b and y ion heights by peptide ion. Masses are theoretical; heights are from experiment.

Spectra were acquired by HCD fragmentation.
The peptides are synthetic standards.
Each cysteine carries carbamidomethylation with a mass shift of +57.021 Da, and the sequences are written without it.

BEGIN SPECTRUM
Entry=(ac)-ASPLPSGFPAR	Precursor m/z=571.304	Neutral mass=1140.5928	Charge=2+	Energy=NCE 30
- 731.383 (1.00) <y7>
- 366.195 (0.40) <y7 2+>
- 298.140 (0.16) <b3>
- 343.209 (0.08) <y3>
- 634.331 (0.08) <y6>
- 941.520 (0.07) <y9>
- 844.468 (0.06) <y8>
- 175.119 (0.05) <y1>
- 471.264 (0.05) <y9 2+>
- 547.299 (0.05) <y5>
- 514.780 (0.04) <y10 2+>
- 411.224 (0.03) <b4>
- 201.087 (0.02) <b2>
- 422.737 (0.02) <y8 2+>
- 490.277 (0.01) <y4>
END SPECTRUM

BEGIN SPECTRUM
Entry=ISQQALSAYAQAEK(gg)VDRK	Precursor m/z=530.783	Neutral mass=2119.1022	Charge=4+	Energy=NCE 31
- 740.381 (1.00) <y12 2+>
- 661.347 (0.62) <y10 2+>
- 579.815 (0.57) <y9 2+>
- 528.278 (0.41) <b5>
- 696.865 (0.35) <y11 2+>
- 544.296 (0.19) <y8 2+>
- 457.241 (0.15) <b4>
- 959.527 (0.13) <y7>
- 303.214 (0.12) <y2>
- 480.267 (0.11) <y7 2+>
- 796.923 (0.11) <y13 2+>
- 888.490 (0.11) <y6>
- 759.447 (0.07) <y5>
- 201.123 (0.06) <b2>
- 418.241 (0.05) <y3>
- 441.233 (0.05) <y10 3+>
- 517.309 (0.05) <y4>
- 832.442 (0.05) <y14 2+>
- 1087.585 (0.05) <y8>
- 1158.623 (0.05) <y9>
- 641.362 (0.04) <b6>
- 147.113 (0.03) <y1>
- 799.431 (0.03) <b8>
- 896.471 (0.03) <y15 2+>
- 380.227 (0.02) <y5 2+>
- 493.923 (0.02) <y12 3+>
- 728.394 (0.02) <b7>
- 962.494 (0.02) <b9>
END SPECTRUM

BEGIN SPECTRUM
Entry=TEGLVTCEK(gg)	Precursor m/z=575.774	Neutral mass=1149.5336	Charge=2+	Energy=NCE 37
- 288.119 (1.00) <b3>
- 231.098 (0.82) <b2>
- 261.156 (0.75) <y1>
- 651.277 (0.43) <y4>
- 550.229 (0.40) <y3>
- 390.198 (0.31) <y2>
- 401.203 (0.12) <b4>
- 750.345 (0.11) <y5>
- 920.451 (0.07) <y7>
- 863.429 (0.06) <y6>
END SPECTRUM

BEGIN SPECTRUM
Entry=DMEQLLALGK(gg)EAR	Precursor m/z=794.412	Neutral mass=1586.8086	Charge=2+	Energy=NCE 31
- 858.479 (1.00) <y7>
- 971.563 (0.85) <y8>
- 674.358 (0.71) <y5>
- 787.442 (0.54) <y6>
- 1084.647 (0.34) <y9>
- 504.176 (0.29) <b4>
- 617.260 (0.29) <b5>
- 376.117 (0.20) <b3>
- 247.075 (0.17) <b2>
- 801.381 (0.12) <b7>
- 730.344 (0.11) <b6>
- 1212.706 (0.10) <y10>
- 246.156 (0.08) <y2>
- 175.119 (0.07) <y1>
- 375.199 (0.07) <y3>
- 914.465 (0.03) <b8>
- 1341.749 (0.03) <y11>
- 606.857 (0.02) <y10 2+>
- 671.378 (0.02) <y11 2+>
- 429.743 (0.01) <y7 2+>
- 486.285 (0.01) <y8 2+>
- 736.898 (0.01) <y12 2+>
END SPECTRUM

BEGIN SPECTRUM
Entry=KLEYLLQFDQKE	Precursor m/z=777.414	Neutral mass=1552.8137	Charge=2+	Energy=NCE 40
- 276.155 (1.00) <y2>
- 647.376 (0.43) <b5>
- 242.186 (0.33) <b2>
- 371.229 (0.33) <b3>
- 404.214 (0.24) <y3>
- 666.309 (0.24) <y5>
- 760.460 (0.24) <b6>
- 534.292 (0.19) <b4>
- 519.241 (0.14) <y4>
- 148.060 (0.10) <y1>
- 518.297 (0.10) <b8 2+>
- 888.519 (0.10) <b7>
- 907.452 (0.10) <y7>
- 794.368 (0.05) <y6>
END SPECTRUM

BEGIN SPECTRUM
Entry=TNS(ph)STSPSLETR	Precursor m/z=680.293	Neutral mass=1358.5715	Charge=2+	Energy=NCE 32
- 702.378 (1.00) <y6>
- 789.410 (0.54) <y7>
- 890.458 (0.33) <y8>
- 216.098 (0.22) <b2>
- 276.167 (0.20) <y2>
- 977.490 (0.18) <y9>
- 175.119 (0.08) <y1>
- 405.209 (0.08) <y3>
- 1144.488 (0.07) <y10>
- 351.693 (0.06) <y6 2+>
- 605.325 (0.06) <y5>
- 518.293 (0.05) <y4>
- 383.096 (0.03) <b3>
END SPECTRUM

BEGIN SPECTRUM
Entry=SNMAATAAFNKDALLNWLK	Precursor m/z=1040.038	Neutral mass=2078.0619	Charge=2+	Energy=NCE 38
- 202.082 (1.00) <b2>
- 333.123 (0.51) <b3>
- 404.160 (0.22) <b4>
- 560.319 (0.18) <y4>
- 260.197 (0.16) <y2>
- 446.276 (0.16) <y3>
- 147.113 (0.15) <y1>
- 673.403 (0.14) <y5>
- 647.298 (0.11) <b13 2+>
- 857.524 (0.10) <y7>
- 972.551 (0.10) <y8>
- 475.197 (0.09) <b5>
- 1100.646 (0.07) <y9>
- 1214.689 (0.06) <y10>
- 786.487 (0.05) <y6>
- 1293.589 (0.05) <b13>
- 1361.758 (0.05) <y11>
- 1503.832 (0.03) <y13>
- 1406.673 (0.02) <b14>
- 1604.880 (0.02) <y14>
- 1675.917 (0.01) <y15>
END SPECTRUM

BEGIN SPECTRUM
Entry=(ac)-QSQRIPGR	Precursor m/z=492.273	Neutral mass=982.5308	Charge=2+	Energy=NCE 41
- 329.193 (1.00) <y3>
- 175.119 (0.61) <y1>
- 542.268 (0.43) <b4>
- 442.277 (0.39) <y4>
- 655.352 (0.12) <b5>
- 407.238 (0.11) <y7 2+>
- 809.426 (0.10) <b7>
- 232.140 (0.09) <y2>
- 258.108 (0.07) <b2>
- 363.722 (0.05) <y6 2+>
- 299.693 (0.03) <y5 2+>
- 271.638 (0.02) <b4 2+>
- 386.167 (0.02) <b3>
- 813.469 (0.02) <y7>
- 726.437 (0.01) <y6>
- 752.405 (0.01) <b6>
END SPECTRUM

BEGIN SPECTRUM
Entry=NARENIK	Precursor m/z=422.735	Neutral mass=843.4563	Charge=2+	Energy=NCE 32
- 585.274 (1.00) <b5>
- 147.113 (0.47) <y1>
- 698.358 (0.26) <b6>
- 260.197 (0.09) <y2>
- 471.231 (0.09) <b4>
- 293.141 (0.07) <b5 2+>
- 342.188 (0.05) <b3>
- 659.383 (0.05) <y5>
- 730.421 (0.05) <y6>
- 365.714 (0.04) <y6 2+>
- 186.087 (0.03) <b2>
- 503.282 (0.03) <y4>
- 374.240 (0.02) <y3>
END SPECTRUM

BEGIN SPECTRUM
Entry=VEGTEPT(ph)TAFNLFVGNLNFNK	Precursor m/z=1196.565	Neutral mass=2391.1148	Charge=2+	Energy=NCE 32
- 806.416 (1.00) <y7>
- 1052.552 (0.77) <y9>
- 905.484 (0.66) <y8>
- 522.267 (0.41) <y4>
- 1279.679 (0.33) <y11>
- 229.118 (0.31) <b2>
- 1426.748 (0.31) <y12>
- 1165.636 (0.30) <y10>
- 261.156 (0.24) <y2>
- 1497.785 (0.21) <y13>
- 635.351 (0.20) <y5>
- 938.953 (0.18) <y16 2+>
- 749.394 (0.17) <y6>
- 408.224 (0.16) <y3>
- 516.230 (0.15) <b5>
- 147.113 (0.11) <y1>
- 286.140 (0.11) <b3>
- 387.187 (0.10) <b4>
END SPECTRUM

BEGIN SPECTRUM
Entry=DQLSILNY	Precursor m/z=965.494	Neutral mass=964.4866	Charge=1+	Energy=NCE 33
- 244.093 (1.00) <b2>
- 357.177 (0.50) <b3>
- 444.209 (0.35) <b4>
- 296.124 (0.12) <y2>
- 557.293 (0.08) <b5>
- 670.377 (0.04) <b6>
END SPECTRUM